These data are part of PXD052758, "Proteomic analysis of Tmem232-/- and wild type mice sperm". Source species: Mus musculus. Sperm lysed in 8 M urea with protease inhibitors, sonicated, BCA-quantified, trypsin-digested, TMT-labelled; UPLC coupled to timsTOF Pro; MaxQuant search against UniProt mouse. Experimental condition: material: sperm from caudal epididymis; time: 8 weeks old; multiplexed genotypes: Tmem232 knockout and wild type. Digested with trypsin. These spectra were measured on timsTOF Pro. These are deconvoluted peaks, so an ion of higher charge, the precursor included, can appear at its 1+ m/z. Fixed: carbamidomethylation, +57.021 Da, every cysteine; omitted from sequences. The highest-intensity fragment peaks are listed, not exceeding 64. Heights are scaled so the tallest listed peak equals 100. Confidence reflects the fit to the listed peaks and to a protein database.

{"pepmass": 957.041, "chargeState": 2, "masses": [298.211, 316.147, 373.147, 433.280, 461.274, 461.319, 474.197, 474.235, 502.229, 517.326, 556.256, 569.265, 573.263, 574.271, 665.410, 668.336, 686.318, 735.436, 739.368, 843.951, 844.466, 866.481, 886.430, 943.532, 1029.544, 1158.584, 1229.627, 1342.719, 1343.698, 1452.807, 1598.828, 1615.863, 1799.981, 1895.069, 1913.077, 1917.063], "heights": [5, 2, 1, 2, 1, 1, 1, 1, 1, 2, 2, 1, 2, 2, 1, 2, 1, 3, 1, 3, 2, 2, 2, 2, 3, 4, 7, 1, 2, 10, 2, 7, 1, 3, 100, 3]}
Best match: LIAYPIAVEALSLIYNK, carrying a sodium ion in place of a proton (+21.982 Da) at an undetermined site
Confidence in the match: 40%
What each peak is:
- b3, 298.211
- a4, 433.280
- b4, 461.274
- y15^2+, 843.951
- y13, 1452.807
- y14-17, 1598.828
- y14, 1615.863
- y16, 1799.981
- parent, 1913.077